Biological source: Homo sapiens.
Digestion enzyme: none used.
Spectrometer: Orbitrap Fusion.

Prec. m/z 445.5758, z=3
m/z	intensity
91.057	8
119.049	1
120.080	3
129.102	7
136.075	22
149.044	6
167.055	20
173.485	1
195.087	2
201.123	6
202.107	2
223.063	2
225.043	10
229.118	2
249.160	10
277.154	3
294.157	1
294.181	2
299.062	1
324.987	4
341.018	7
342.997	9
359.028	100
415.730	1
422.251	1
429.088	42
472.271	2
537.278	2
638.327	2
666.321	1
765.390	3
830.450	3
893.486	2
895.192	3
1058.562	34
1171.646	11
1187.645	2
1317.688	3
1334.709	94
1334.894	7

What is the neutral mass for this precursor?
The value is 1333.706 Da, the product of (m/z − 1.00728) and 3.

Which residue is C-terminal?
The residue is phenylalanine (F).

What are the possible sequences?
YLDIDKGHVKF
Reliability: very strong, 99%
Alternatives: none

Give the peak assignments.
| m/z | ion |
|---|---|
| 1334.709 | precursor |
| 1058.562 | y9 |
| 136.075 | immonium Y |
| 1171.646 | y10 |
| 249.160 | a2 |
| 277.154 | b2 |
| 120.080 | immonium F |
| 830.450 | y7 |
| 472.271 | y8++ |
| 294.181 | y2 |
| 294.157 | int GHV |
| 422.251 | int KGHV |
| 415.730 | y7++ |

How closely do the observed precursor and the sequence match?
From the calculated m/z, 445.5750, an error of +1.9 ppm follows.

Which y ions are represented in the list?
y2, y7, y8, y9 and y10.

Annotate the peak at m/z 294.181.
Peak m/z 294.181 -> y2: the last 2 residues (KF), charge 1+.